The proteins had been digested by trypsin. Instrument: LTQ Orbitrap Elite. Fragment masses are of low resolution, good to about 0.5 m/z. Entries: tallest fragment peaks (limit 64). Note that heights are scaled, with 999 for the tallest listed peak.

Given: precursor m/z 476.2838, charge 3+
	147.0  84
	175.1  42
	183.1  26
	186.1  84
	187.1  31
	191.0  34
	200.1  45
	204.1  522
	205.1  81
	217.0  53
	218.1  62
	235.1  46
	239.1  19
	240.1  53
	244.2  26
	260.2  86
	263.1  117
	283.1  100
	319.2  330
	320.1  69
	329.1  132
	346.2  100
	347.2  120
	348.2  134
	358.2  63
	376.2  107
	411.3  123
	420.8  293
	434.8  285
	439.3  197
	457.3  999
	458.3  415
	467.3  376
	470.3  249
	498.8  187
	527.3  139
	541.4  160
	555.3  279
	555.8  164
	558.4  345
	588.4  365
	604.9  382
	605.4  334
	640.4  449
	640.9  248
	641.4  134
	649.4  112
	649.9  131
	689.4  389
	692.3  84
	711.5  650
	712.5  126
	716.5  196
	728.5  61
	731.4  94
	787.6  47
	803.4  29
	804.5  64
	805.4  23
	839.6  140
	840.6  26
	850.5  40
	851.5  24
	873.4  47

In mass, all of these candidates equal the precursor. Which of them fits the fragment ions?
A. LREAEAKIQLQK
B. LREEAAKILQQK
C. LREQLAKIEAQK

LREQLAKIEAQK, option C.

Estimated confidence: 0.95
Fragment matches:
147.0	y1
346.2	y3
588.4	y5
716.5	y6
787.6	y7
200.1	b3^2+
527.3	b4
640.4	b5
711.5	b6
839.6	b7
541.4	b9^2+
640.9	b11^2+
457.3	y4-H2O
347.2	b6-H2O^2+
411.3	b7-H2O^2+
470.3	prec-H2O^3+
458.3	y4-H2O isotope
712.5	b6 isotope
840.6	b7 isotope